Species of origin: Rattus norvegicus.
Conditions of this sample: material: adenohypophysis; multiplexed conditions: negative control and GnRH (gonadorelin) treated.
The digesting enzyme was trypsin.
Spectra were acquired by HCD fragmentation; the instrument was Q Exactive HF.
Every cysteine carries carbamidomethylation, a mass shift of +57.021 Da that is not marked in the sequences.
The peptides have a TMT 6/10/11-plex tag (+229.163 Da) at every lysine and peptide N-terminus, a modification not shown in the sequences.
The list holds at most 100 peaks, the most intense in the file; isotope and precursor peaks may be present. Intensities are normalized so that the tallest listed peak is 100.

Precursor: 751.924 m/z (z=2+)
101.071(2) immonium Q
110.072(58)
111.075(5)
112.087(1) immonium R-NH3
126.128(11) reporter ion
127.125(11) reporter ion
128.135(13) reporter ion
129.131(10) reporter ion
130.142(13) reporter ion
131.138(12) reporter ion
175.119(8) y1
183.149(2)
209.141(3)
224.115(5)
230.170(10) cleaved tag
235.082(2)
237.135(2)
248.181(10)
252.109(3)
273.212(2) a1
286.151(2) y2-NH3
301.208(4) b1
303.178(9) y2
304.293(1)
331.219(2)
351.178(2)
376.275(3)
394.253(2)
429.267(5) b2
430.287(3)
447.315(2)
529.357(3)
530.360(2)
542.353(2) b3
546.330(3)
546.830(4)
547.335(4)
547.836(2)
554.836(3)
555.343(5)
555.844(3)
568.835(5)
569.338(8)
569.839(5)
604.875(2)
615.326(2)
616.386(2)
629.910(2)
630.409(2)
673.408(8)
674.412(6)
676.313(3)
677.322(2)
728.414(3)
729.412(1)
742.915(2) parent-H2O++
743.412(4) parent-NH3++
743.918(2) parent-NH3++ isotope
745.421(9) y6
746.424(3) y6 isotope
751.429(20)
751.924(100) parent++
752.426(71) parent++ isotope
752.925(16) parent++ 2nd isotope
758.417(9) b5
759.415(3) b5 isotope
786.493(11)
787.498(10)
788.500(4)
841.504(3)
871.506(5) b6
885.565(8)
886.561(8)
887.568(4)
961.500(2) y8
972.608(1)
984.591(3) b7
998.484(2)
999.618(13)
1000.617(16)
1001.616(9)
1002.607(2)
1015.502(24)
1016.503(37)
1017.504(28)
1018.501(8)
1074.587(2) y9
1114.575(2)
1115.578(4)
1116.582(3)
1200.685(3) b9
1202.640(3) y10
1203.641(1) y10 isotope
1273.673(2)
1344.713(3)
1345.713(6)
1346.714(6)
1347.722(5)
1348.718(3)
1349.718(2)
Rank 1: AQLTDLLSEQR
Confidence in the match: very strong, 99%
Modified residues: only the fixed ones; Share of listed intensity explained: 46%; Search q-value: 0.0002; Taxon: Rattus norvegicus
Likely interfering peptide: TVVSGLVNHVPLEQMQNR, 3+, precursor 750.75. Ions: b2 430.29, b3 529.36, b4 616.39, b5 673.41, b6 786.49, b7 885.57, y8 1015.50, y9 1114.58